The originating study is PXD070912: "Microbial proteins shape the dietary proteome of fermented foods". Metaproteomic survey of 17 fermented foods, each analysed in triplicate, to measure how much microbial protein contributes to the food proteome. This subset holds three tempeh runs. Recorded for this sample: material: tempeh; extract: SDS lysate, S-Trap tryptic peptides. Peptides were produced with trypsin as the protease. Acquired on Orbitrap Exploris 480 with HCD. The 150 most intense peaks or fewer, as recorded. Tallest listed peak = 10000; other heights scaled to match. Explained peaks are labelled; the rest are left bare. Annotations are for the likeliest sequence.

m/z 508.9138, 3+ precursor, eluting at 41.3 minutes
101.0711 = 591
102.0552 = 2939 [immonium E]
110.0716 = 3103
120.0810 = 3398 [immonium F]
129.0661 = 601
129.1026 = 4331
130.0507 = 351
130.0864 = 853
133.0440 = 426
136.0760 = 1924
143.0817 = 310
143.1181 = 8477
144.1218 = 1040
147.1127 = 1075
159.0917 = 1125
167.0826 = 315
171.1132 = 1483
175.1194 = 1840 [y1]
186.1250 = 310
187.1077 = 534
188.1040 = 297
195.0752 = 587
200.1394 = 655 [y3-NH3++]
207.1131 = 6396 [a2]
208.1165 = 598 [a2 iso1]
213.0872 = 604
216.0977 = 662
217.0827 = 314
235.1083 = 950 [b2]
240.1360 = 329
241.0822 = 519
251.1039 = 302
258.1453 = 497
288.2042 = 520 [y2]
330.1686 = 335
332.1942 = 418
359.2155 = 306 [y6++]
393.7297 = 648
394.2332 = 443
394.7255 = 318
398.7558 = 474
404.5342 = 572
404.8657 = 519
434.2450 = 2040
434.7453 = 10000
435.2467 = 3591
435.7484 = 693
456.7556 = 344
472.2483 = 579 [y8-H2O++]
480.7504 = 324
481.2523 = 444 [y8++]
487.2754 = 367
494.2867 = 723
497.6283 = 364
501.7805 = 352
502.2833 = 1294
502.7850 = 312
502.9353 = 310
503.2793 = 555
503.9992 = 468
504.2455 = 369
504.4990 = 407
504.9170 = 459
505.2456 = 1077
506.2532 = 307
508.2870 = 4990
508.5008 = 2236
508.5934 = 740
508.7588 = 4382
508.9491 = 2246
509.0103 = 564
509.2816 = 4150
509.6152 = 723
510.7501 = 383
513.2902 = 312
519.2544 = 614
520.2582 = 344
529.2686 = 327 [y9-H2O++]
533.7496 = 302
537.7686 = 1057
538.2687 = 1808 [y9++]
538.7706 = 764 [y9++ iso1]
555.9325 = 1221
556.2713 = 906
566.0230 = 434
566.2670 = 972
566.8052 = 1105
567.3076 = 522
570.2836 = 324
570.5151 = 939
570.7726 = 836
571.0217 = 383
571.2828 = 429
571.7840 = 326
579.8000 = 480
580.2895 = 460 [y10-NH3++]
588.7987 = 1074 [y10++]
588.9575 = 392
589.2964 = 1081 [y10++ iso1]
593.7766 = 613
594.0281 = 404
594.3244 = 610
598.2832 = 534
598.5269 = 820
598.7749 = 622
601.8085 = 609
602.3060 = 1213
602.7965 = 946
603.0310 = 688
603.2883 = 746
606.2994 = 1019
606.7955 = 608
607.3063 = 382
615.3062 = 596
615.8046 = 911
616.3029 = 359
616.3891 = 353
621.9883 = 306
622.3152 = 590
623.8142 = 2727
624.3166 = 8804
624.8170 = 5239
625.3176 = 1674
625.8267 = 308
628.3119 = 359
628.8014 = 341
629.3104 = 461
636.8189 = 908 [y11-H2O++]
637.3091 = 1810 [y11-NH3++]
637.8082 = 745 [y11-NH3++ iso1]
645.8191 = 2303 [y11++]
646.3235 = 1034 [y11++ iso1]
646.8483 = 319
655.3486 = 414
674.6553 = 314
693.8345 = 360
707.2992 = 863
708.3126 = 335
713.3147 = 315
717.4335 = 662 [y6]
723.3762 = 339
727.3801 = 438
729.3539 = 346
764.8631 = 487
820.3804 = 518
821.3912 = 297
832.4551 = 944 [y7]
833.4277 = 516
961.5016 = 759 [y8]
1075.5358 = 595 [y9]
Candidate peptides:
- SFNTNEDTAEKLR (high)
Monoisotopic mass: 1523.7216 Da | Error: -1.3 ppm | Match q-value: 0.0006 | Observed mass: 1523.720 Da | Specificity: one end was not made by the enzyme | Order not fixed by the main ion series: S1-F2, T8-K11